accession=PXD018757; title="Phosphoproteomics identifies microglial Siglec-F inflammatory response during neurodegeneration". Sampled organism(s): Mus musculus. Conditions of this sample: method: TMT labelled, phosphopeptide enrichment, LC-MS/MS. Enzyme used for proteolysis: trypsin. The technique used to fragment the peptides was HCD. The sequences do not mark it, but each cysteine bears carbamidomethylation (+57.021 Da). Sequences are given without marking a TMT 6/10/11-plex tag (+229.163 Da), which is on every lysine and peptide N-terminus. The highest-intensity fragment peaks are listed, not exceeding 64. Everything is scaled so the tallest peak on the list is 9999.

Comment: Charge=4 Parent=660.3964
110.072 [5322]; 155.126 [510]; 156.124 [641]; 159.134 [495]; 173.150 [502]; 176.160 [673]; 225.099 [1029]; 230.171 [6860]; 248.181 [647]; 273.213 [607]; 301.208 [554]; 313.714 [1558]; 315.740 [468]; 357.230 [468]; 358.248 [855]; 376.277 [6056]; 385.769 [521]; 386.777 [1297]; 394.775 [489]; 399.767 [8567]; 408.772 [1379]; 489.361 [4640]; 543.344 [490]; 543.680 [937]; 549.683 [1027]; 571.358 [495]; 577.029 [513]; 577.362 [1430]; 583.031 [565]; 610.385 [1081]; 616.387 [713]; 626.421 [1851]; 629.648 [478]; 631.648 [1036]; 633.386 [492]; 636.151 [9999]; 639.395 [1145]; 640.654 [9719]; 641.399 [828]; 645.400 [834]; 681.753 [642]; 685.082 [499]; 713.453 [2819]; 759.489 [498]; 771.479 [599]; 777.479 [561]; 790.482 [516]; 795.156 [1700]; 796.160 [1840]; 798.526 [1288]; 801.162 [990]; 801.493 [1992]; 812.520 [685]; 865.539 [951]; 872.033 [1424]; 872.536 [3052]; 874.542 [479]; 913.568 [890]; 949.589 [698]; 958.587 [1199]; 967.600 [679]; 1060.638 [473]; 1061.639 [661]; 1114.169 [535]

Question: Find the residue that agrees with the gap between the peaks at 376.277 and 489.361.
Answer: Subtraction gives 113.084, which matches the residue mass of leucine or isoleucine (L/I) (113.084).

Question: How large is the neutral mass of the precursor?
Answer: Evaluating 4 × (m/z − 1.00728) gives 2637.556 Da.

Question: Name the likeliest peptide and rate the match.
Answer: AKGT(ph)PEKVFTVSHIK (high)

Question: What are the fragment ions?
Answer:
110.072: imm H
230.171: cleaved tag
273.213: a1
301.208: b1
313.714: y3 2+
357.230: y4 2+
358.248: b3 2+
376.277: y1
399.767: b4-H3PO4 2+
489.361: y2
571.358: y8-H2O 2+
626.421: y3
713.453: y4
798.526: b4-H3PO4
812.520: y5
872.033: y11 2+
913.568: y6
1060.638: y7